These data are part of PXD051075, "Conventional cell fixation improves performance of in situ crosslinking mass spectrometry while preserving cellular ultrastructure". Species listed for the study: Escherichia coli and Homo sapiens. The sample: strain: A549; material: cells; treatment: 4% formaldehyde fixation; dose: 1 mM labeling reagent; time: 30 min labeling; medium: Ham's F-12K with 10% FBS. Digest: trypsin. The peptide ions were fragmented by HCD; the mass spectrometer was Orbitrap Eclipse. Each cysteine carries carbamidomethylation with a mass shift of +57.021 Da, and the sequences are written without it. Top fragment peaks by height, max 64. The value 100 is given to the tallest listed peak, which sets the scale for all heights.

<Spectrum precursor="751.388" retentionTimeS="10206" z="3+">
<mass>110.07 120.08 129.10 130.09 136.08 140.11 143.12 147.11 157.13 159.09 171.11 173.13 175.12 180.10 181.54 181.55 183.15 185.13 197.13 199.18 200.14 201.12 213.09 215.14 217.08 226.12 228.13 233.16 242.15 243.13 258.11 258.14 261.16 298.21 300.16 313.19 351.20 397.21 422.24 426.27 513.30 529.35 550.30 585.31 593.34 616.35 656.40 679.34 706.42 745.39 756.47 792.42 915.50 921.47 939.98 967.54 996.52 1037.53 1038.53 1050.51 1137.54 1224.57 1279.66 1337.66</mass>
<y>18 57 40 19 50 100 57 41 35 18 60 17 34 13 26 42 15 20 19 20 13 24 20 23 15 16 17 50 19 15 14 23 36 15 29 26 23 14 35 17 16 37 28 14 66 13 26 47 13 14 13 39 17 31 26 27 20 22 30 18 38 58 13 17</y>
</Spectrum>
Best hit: AVMTSIK[+56.0262]QLSSEELEQFQK
ID confidence: 0.90
Chemical formula: C98H162N24O34S
Theoretical neutral mass: 2251.1406 Da
Matched intensity: 38%
Backbone bonds with an ion: 11 of 18
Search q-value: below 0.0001
Protein: Isoleucine--tRNA ligase, cytoplasmic (IARS1, P41252)
Position in protein: 911-929
Organism: Homo sapiens
Order not fixed by the main ion series: A1-V2, M3-Q8, F17-Q18
Fragment annotation: 120.08 [Imm-F] | 129.10 [y1-H2O] | 130.09 [y1-NH3] | 143.12 [a2] | 147.11 [y1] | 171.11 [b2] | 258.14 [y2-NH3] | 422.24 [y3] | 426.27 [int. IK[+56.0262]Q] | 513.30 [int. SIK[+56.0262]Q] | 550.30 [y4] | 585.31 [b6-H2O] | 679.34 [y5] | 792.42 [y6] | 915.50 [b8] | 921.47 [y7] | 1050.51 [y8] | 1137.54 [y9] | 1224.57 [y10] | 1337.66 [y11]